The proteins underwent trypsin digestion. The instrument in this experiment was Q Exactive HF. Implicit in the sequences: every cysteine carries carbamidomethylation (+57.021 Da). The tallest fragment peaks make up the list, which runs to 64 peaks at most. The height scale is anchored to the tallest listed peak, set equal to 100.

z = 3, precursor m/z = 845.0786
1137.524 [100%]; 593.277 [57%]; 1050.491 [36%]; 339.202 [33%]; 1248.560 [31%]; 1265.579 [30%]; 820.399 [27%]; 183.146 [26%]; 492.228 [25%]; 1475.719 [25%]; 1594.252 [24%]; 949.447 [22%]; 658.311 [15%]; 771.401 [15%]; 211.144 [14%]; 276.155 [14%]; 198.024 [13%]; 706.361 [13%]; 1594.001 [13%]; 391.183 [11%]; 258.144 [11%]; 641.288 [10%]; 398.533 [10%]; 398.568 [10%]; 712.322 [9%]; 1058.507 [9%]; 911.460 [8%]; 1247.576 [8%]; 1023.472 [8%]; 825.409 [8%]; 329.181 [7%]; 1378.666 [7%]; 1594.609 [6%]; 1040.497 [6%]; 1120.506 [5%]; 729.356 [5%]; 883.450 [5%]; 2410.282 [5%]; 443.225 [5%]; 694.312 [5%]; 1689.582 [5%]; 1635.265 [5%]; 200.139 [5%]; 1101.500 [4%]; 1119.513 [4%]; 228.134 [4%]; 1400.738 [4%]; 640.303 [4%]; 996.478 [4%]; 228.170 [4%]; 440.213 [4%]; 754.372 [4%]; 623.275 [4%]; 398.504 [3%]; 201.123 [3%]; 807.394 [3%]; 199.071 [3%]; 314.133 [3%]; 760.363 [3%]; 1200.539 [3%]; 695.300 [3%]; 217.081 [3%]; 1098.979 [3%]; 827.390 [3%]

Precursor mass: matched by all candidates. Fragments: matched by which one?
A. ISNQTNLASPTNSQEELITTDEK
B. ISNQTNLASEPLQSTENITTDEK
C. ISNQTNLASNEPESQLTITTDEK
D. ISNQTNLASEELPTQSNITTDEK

Which one? B, ISNQTNLASEPLQSTENITTDEK. Count of matched b and y ions: 10 for A, 17 for B, 10 for C and 12 for D.

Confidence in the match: 99%
Fragment matches: 276.155 -> y2; 391.183 -> y3; 492.228 -> y4; 593.277 -> y5; 706.361 -> y6; 820.399 -> y7; 949.447 -> y8; 1050.491 -> y9; 1137.524 -> y10; 1265.579 -> y11; 1378.666 -> y12; 1475.719 -> y13; 201.123 -> b2; 443.225 -> b4; 658.311 -> b6; 771.401 -> b7; 1058.507 -> b10; 258.144 -> y2-H2O; 1119.513 -> y10-H2O; 1120.506 -> y10-NH3; 1247.576 -> y11-H2O; 1248.560 -> y11-NH3; 729.356 -> y13-H2O++; 640.303 -> b6-H2O; 641.288 -> b6-NH3; 754.372 -> b7-NH3; 825.409 -> b8-NH3; 911.460 -> b9-H2O; 1040.497 -> b10-H2O; 199.071 -> internal SE-H2O; 200.139 -> internal NL-CO; 211.144 -> internal PL; 217.081 -> internal SE; 228.134 -> internal NL; 314.133 -> internal SEP; 329.181 -> internal TNL; 339.202 -> internal PLQ